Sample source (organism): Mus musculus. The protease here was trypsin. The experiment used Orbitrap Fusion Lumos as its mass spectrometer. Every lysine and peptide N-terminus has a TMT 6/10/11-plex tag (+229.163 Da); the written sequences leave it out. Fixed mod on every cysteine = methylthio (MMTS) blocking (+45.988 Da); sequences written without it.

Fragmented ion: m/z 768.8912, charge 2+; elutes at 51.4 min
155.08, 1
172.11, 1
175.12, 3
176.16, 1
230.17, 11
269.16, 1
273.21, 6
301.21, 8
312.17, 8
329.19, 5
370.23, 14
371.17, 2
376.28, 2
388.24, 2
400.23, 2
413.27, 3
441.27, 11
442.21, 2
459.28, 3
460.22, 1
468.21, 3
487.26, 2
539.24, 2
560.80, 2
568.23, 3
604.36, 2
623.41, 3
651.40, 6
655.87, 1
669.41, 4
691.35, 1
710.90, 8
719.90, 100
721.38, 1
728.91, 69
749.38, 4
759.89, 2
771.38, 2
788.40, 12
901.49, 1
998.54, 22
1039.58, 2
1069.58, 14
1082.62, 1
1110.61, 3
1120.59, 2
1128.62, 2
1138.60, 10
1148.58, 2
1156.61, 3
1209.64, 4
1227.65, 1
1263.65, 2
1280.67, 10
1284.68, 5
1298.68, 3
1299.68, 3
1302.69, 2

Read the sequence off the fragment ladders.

The precursor sits at m/z 768.8912 with charge 2+, so the neutral mass is 1535.768 Da.

The y ladder begins at 19.018 (water plus a proton) and is read from the C-terminus:
y1 175.12: +156.10 = R
y3 329.19: +154.07 = possibly G + P (order not shown)
y4 400.23: +71.04 = A
y5 487.26: +87.03 = S
y7 691.35: +204.09 = possibly F + G (order not shown)
y8 788.40: +97.05 = P
y9 901.49: +113.09 = L/I
y10 998.54: +97.05 = P
y11 1069.58: +71.04 = A
From the final y ion to the full peptide (MH+): 467.20 = a stretch that the mass alone does not identify

b series, read from the N-terminus, beginning at a proton (1.007):
b1 301.21: +300.20 = A with the terminal +229.16
b2 468.21: +167.00 = S(+79.97)
b3 539.24: +71.03 = A
b5 749.38: +210.14 = possibly L/I + P (order not shown)

What the steps support is AS[Phospho]APLP<204.09>SA<154.07>R; they leave the rest open. L is written for L/I.

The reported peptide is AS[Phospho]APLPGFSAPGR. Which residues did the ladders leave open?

204.09 = GF (calculated 204.090)
154.07 = PG (calculated 154.074)
Peptide mass: 1535.770 Da (calculated).

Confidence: confident
Peak labels: {"155.08": "int(PG)", "175.12": "y1", "230.17": "cleaved tag", "273.21": "a1", "301.21": "b1", "312.17": "y3-NH3", "329.19": "y3", "370.23": "b2-H3PO4", "400.23": "y4", "441.27": "b3-H3PO4", "460.22": "int(PGFSA)", "468.21": "b2", "487.26": "y5", "539.24": "b3", "651.40": "b5-H3PO4", "691.35": "y7", "719.90": "parent-H3PO4^2+", "721.38": "a5", "749.38": "b5", "759.89": "parent-H2O^2+", "771.38": "y8-NH3", "788.40": "y8", "901.49": "y9", "998.54": "y10", "1039.58": "b9-H3PO4", "1069.58": "y11", "1110.61": "b10-H3PO4", "1138.60": "y12-H3PO4"}